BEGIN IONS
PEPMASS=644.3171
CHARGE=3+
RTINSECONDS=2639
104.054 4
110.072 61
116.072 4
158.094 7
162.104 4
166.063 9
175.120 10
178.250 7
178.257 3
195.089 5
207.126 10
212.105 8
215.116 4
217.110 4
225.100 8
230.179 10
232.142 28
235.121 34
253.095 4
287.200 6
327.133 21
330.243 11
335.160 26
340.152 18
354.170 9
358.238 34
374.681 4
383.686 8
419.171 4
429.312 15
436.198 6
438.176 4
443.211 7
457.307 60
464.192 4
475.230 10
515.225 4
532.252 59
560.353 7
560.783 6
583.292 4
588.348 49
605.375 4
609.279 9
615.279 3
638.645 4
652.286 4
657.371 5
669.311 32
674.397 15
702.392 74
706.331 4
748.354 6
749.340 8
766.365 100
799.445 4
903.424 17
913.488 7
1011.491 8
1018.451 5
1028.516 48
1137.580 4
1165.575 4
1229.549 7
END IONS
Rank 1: [+229.1629]-GAVMNPNDHPHGGGEGR 99%
Monoisotopic mass: 1929.9067 Da
Bonds covered: 12 of 16
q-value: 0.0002
Taxon: Desulfitobacterium hafniense
Precursor neutral mass: 1929.929 Da
Stretches of unproven order: G1-V3, G13-E15
Annotated peaks:
mz,ion
175.120,y1
232.142,y2
475.230,y5
532.252,y6
669.311,y7
335.160,y7^2
766.365,y8
383.686,y8^2
903.424,y9
1018.451,y10
1229.549,y12
615.279,y12^2
457.307,b3
588.348,b4
702.392,b5
799.445,b6
913.488,b7
1028.516,b8
1165.575,b9
583.292,b9^2
158.094,y1-17
215.116,y2-17
515.225,y6-17
652.286,y7-17
748.354,y8-18
749.340,y8-17
374.681,y8-18^2
443.211,y9-18^2
1011.491,b8-17
429.312,a3
1137.580,a9
638.645,prec-17^3
195.089,int(HG)
207.126,int(HP-28)
212.105,int(NP)
225.100,int(DH-28)
235.121,int(HP)
253.095,int(DH)
327.133,int(PND)
464.192,int(PNDH)
104.054,imm. M
110.072,imm. H

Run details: The sample analysed here came from Desulfitobacterium hafniense DCB-2. Digestion of the proteins employed trypsin. Fragmentation by HCD; spectra measured on Orbitrap Fusion Lumos.